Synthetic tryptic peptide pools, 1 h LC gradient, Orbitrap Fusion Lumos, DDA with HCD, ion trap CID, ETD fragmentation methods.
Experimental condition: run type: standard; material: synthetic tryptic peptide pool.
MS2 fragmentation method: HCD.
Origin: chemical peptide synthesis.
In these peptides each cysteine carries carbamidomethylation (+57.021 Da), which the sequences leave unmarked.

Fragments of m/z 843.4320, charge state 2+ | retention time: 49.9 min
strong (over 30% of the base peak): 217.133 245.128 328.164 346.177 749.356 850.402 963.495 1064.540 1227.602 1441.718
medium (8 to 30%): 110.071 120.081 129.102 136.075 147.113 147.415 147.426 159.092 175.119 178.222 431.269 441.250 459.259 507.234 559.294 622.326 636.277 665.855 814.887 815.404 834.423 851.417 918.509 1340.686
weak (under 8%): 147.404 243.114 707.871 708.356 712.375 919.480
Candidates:
- PFTLYTLTLEACTR | very strong, 99%
Formula: C76H120N18O23S
Order not shown by the fragments: P1-F2, A11-T13
What each peak is: {"y1": 175.119, "y4": 507.234, "y5": 636.277, "y6": 749.356, "y7": 850.402, "y8": 963.495, "y9": 1064.540, "y10": 1227.602, "y11": 1340.686, "b2": 245.128, "b3": 346.177, "b4": 459.259, "b5": 622.326, "b3-H2O": 328.164, "b4-H2O": 441.250, "a2": 217.133, "a4": 431.269, "prec-H2O^2": 834.423, "immonium F": 120.081, "immonium Y": 136.075, "y7 iso1": 851.417}